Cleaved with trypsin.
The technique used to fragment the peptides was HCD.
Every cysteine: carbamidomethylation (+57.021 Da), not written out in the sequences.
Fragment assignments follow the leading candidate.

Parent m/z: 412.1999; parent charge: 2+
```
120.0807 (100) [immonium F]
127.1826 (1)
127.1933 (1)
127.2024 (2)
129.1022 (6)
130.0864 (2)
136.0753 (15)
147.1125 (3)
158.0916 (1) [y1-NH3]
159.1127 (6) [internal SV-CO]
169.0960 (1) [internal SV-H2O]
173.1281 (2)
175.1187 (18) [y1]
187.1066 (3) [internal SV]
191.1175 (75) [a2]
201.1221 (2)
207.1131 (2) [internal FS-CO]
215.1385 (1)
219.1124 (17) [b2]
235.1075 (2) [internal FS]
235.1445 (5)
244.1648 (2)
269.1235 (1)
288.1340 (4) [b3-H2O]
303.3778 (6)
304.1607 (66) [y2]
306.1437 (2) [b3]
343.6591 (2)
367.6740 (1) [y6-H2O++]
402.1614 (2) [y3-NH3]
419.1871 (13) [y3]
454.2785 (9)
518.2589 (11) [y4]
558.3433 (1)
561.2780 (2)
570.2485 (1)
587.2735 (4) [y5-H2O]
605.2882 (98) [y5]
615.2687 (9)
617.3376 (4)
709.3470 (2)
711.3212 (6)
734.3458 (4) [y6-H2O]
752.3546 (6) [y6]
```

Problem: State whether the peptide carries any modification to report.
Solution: No, none.

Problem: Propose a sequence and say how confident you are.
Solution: AFSVDER
Certainty: secure

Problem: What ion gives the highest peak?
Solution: m/z: 120.0807 | Ion: immonium F | Description: the immonium ion of phenylalanine

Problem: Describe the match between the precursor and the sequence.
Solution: With a calculated m/z of 412.2009, the error comes to -2.3 ppm.